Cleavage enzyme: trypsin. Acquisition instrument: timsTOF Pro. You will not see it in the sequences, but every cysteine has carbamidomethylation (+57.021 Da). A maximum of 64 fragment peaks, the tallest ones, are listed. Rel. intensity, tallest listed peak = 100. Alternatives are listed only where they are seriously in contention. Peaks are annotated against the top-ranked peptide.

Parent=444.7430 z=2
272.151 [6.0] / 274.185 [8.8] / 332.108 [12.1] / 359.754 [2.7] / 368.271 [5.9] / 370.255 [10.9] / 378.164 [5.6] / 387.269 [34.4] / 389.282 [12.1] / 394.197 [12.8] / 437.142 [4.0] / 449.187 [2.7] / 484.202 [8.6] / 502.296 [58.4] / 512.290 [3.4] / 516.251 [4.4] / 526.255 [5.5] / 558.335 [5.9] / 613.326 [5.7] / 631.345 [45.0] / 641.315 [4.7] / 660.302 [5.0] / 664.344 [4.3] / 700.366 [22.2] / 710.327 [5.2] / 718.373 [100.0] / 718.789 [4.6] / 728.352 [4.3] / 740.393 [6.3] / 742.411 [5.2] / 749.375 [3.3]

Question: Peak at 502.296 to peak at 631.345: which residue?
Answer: The gap is 129.049, which matches glutamate (E), residue mass 129.043.

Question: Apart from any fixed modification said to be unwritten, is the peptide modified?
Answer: No modifications to list.

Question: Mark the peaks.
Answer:
m/z 274.185: y(2)
m/z 332.108: int(SED)
m/z 387.269: y(3)
m/z 484.202: b(5)-H2O
m/z 502.296: y(4)
m/z 613.326: y(5)-H2O
m/z 631.345: y(5)
m/z 700.366: y(6)-H2O
m/z 718.373: y(6)

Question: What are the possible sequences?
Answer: GLSEDIVR
ID confidence: secure

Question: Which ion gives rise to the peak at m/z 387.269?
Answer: m/z 387.269 corresponds to y(3), i.e. the last 3 residues (IVR), charge 1+.

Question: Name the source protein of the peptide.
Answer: ABC transporter-associated protein SufB (sufB, A0A0H3C9H3), residues 33 to 40.

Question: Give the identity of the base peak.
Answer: The peak at m/z 718.373 is y(6): the last 6 residues (SEDIVR), charge 1+.